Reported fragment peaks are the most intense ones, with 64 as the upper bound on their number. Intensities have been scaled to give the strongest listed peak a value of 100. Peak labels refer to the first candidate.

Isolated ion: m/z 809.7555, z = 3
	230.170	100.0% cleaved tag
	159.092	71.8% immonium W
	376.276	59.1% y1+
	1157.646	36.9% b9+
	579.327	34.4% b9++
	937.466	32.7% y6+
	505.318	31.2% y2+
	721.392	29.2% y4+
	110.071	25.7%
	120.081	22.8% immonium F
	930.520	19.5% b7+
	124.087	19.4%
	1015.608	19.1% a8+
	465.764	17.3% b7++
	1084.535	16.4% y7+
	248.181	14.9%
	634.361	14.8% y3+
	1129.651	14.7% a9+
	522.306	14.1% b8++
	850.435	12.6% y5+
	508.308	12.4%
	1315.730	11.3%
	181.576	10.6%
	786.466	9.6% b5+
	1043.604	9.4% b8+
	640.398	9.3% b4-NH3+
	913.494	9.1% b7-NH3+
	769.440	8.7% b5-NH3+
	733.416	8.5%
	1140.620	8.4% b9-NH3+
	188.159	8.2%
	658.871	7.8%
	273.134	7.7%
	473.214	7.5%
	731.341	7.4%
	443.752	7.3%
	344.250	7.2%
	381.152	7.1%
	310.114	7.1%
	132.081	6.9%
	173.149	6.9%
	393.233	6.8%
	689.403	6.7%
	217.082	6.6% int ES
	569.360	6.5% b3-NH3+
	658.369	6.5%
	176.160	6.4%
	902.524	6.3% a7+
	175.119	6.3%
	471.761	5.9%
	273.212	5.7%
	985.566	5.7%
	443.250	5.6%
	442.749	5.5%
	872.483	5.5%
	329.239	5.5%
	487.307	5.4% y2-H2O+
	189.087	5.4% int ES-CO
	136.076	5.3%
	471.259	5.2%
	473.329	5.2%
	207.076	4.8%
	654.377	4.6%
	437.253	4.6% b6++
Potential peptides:
  [TMT6plex]-RSLAESGLNWFSESEEK[TMT6plex] (prob. 99%)
Mods: a TMT 6/10/11-plex tag on the N-terminus and a TMT 6/10/11-plex tag on K17; Matched intensity: 69%; Backbone bonds with an ion: 12 of 16; Neutral mass: 2426.245 Da

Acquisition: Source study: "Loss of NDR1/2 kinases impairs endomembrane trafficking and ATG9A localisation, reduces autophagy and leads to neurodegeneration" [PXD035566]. The sample analysed here came from Mus musculus. The sample: strain: C57BL/6J background; material: hippocampus; time: postnatal day 20; extract: total proteome (phospho-enrichment flow-through), high-pH reversed-phase fraction; tmt mix: 5 control and 5 Ndr1/2 double knockout hippocampi; fraction: high-pH fraction 4. Peptides were generated by digestion with trypsin. The instrument in this experiment was Orbitrap Eclipse; ions were fragmented by HCD.